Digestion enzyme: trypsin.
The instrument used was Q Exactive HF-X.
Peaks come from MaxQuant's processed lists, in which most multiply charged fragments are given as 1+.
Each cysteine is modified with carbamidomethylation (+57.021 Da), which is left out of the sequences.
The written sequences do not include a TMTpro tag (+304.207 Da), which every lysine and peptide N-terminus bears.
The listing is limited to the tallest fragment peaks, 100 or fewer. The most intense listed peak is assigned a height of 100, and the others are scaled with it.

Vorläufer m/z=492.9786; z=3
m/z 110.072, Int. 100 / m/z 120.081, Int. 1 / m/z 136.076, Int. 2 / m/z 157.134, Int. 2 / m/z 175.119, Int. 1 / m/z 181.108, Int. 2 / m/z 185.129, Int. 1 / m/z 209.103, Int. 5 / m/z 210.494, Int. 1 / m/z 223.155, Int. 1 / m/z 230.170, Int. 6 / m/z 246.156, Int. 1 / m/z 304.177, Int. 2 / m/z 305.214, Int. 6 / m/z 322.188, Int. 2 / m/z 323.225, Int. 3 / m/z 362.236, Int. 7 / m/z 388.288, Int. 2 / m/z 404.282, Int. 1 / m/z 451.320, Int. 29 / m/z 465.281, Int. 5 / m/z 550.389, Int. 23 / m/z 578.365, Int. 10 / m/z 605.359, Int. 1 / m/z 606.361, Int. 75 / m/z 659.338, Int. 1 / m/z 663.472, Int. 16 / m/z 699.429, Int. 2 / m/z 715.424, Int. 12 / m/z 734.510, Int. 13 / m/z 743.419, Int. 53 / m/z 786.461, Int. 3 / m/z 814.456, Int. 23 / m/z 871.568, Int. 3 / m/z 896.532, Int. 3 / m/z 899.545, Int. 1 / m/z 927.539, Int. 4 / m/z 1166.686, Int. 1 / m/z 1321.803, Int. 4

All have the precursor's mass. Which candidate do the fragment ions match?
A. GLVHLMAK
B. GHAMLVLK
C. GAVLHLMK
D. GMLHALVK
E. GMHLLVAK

Result: D, GMLHALVK. b and y ions matched in the spectrum: 2 for A, 4 for B, 2 for C, 10 for D and 4 for E.

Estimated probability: 0.99
Labelled peaks: immonium H (110.072), int. AL-CO (157.134), int. HA-CO (181.108), int. AL (185.129), int. HA (209.103), tag ion (305.214), int. LHA (322.188), b1 (362.236), y1 (451.320), a2 (465.281), y2 (550.389), a3 (578.365), b3 (606.361), y3 (663.472), a4 (715.424), y4 (734.510), b4 (743.419), a5 (786.461), b5 (814.456), y5 (871.568), a6 (899.545), b6 (927.539)